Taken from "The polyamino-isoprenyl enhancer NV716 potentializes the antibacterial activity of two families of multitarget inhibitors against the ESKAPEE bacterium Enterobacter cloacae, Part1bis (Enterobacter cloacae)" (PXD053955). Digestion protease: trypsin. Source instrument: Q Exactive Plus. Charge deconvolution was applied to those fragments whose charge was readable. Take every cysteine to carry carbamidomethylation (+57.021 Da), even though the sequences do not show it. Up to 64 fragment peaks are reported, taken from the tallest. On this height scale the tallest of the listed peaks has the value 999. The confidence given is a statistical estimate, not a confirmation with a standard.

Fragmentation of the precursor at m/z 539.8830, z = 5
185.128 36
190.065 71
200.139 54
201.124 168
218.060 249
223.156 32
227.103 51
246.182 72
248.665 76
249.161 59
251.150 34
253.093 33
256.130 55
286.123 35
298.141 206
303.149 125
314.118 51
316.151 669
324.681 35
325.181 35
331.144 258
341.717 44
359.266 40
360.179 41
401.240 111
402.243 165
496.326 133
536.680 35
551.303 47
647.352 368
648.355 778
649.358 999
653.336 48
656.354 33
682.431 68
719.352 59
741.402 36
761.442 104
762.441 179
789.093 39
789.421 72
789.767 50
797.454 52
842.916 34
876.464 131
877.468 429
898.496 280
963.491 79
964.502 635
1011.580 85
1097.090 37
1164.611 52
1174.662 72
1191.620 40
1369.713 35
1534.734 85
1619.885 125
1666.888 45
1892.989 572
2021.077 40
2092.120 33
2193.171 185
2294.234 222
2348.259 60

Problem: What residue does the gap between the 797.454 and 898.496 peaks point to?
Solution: Observed 101.042, residue mass 101.048, matched to threonine (T).

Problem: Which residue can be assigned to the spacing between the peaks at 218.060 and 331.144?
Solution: Taking the difference yields 113.084, in agreement with leucine or isoleucine (L/I), residue mass 113.084.

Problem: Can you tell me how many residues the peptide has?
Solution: Residue count: 25.

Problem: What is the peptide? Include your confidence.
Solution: CGIATTAKPENALGHYITDSVHIVK
Reliability: almost certain, 99%

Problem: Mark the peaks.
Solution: 190.065 [a2], 218.060 [b2], 246.182 [y2], 248.665 [y4++], 303.149 [a3], 331.144 [b3], 341.717 [y6++], 359.266 [y3], 496.326 [y4], 647.352 [y11-H2O++], 656.354 [y11++], 682.431 [y6], 741.402 [y13++], 789.093 [y22+++], 789.421 [y22+++ iso1], 797.454 [y7], 842.916 [b16++], 898.496 [y8], 1011.580 [y9], 1097.090 [y20++], 1174.662 [y10], 1666.888 [y15], 1892.989 [y17], 2021.077 [y18], 2092.120 [y19], 2193.171 [y20], 2294.234 [y21], 2348.259 [y22-NH3]

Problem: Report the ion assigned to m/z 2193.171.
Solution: The signal at m/z 2193.171 is annotated y20: the last 20 residues (TAKPENALGHYITDSVHIVK), charge 1+.

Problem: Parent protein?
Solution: Aldo/keto reductase family oxidoreductase (HWQ14_17815, A0A7H8UHI7), residues 84 to 108.